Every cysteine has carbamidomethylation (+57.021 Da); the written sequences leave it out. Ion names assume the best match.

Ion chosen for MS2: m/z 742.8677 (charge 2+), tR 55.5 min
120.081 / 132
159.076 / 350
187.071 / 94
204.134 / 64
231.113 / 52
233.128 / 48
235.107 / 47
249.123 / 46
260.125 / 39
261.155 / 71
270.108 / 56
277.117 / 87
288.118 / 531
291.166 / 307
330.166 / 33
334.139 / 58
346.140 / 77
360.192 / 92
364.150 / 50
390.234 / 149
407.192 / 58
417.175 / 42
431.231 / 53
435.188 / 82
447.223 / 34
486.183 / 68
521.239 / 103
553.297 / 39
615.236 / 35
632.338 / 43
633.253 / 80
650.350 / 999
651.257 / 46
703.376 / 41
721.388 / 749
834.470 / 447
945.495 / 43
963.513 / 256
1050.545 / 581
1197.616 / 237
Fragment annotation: y2 204.134, y3 291.166, y4 390.234, y5 553.297, y6 650.350, y7 721.388, y8 834.470, y9 963.513, y10 1050.545, y11 1197.616, b2 159.076, b3 288.118, b4 435.188, b6 651.257, y6-H2O 632.338, y7-H2O 703.376, y9-H2O 945.495, b3-H2O 270.108, b4-H2O 417.175, b6-H2O 633.253, a3 260.125, a4 407.192, GE internal 187.071, FS internal 235.107, EF-CO internal 249.123, EF internal 277.117, SEI internal 330.166, GEF internal 334.139, EFS-H2O internal 346.140, PYV internal 360.192, EFS internal 364.150, APYV internal 431.231, PYVS internal 447.223, immonium F 120.081
Ranking:
  TGEFSEIAPYVSGK	near certain, 99%
Mods: none
Chemical formula: C67H101N15O23
Calculated monoisotopic mass: 1483.7195 Da
Measured neutral mass: 1483.721 Da
Stretches of unproven order: T1-G2, G13-K14

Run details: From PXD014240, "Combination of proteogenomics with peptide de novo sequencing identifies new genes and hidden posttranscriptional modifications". Source organism: Sordaria macrospora. Digestion: trypsin.